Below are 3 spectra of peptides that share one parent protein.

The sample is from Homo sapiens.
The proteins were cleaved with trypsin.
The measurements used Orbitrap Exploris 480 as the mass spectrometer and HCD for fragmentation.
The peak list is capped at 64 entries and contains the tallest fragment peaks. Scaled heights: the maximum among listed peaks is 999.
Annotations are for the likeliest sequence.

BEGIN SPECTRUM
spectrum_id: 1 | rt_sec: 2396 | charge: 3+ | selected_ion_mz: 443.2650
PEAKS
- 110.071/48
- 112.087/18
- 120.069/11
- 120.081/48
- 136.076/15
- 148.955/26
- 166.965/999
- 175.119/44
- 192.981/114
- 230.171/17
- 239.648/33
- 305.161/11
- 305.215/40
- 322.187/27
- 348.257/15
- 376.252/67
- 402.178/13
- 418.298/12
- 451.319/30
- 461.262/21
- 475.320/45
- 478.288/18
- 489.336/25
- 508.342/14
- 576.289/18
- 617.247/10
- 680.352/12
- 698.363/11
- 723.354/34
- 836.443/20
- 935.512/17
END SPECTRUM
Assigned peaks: 112.087 is immonium R-NH3; 120.081 is immonium F; 175.119 is y1; 239.648 is y3++; 305.161 is y2-NH3; 305.215 is tag ion; 322.187 is y2; 348.257 is a1; 376.252 is b1; 461.262 is y3-NH3; 475.320 is b2; 478.288 is y3; 576.289 is y4-NH3; 723.354 is y5-NH3; 836.443 is y6-NH3; 935.512 is y7-NH3
Potential peptides:
1) (+304.21)-AVIFDRFR [0.99]

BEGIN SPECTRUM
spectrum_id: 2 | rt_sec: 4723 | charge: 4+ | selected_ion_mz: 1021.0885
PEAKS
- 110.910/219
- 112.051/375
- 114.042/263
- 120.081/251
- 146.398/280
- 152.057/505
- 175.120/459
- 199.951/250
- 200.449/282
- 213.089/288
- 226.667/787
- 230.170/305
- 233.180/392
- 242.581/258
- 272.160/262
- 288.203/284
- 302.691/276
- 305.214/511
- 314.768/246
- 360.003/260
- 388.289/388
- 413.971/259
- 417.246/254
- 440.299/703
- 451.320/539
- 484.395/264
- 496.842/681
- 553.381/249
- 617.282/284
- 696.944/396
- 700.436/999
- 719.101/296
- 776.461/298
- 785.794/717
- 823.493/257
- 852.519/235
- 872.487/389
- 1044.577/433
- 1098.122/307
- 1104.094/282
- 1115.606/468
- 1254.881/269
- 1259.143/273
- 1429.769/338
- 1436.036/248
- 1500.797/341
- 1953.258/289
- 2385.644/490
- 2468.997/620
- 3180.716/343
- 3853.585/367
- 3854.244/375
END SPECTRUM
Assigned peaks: 175.120 is y1; 272.160 is int ISA; 288.203 is y2; 305.214 is tag ion; 417.246 is y3; 440.299 is b3++; 496.842 is b4++; 553.381 is b5++; 696.944 is b8++; 700.436 is y6; 719.101 is b13+++; 785.794 is b15+++; 823.493 is b16+++; 872.487 is y8; 1044.577 is y10; 1115.606 is y11; 1429.769 is y14; 1500.797 is y15
Potential peptides:
1) (+304.21)-K(+304.21)AAIISAEGDSK(+304.21)AAELIANSLATAGDGLIELR [0.99]

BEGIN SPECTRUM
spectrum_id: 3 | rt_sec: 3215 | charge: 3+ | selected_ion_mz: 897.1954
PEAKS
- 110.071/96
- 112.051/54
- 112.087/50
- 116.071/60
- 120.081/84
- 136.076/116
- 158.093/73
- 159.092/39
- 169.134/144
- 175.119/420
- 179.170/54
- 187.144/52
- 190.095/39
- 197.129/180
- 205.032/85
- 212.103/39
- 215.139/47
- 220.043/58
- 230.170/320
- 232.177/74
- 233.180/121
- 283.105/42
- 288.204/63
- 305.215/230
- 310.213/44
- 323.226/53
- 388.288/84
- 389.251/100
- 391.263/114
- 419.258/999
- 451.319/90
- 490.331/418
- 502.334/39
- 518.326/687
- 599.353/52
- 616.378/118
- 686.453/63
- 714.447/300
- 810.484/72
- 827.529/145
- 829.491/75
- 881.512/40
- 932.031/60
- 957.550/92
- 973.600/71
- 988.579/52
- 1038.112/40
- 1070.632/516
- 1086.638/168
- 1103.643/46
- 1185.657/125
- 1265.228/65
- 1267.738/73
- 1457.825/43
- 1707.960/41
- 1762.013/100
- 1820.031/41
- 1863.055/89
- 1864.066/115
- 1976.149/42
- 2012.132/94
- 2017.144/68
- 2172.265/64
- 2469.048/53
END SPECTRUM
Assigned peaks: 112.087 is immonium R-NH3; 158.093 is y1-NH3; 169.134 is int VP-CO; 175.119 is y1; 187.144 is int IT-CO; 197.129 is int VP; 215.139 is int IT; 288.204 is y2; 305.215 is tag ion; 310.213 is int PVI; 389.251 is y3; 391.263 is a1; 419.258 is b1; 490.331 is a2; 502.334 is y4; 518.326 is b2; 599.353 is y5-NH3; 616.378 is y5; 686.453 is a4; 714.447 is b4; 810.484 is b10++; 827.529 is b5; 829.491 is y7; 881.512 is y13++; 932.031 is y14++; 957.550 is y8; 988.579 is y15++; 1038.112 is y16++; 1070.632 is y9; 1086.638 is y17++; 1185.657 is y10; 1762.013 is y13; 1863.055 is y14; 1864.066 is y14 iso1; 1976.149 is y15; 2172.265 is y17
Potential peptides:
1) (+304.21)-NVPVITGSK(+304.21)DLQNVNITLR [0.99]

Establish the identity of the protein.
Prohibitin 1 (PHB1, P35232).

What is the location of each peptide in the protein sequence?
AVIFDRFR (36-43), NVPVITGSKDLQNVNITLR (75-93), KAAIISAEGDSKAAELIANSLATAGDGLIELR (208-239).

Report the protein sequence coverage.
The peptides cover 59 of the 272 residues, i.e. 22%.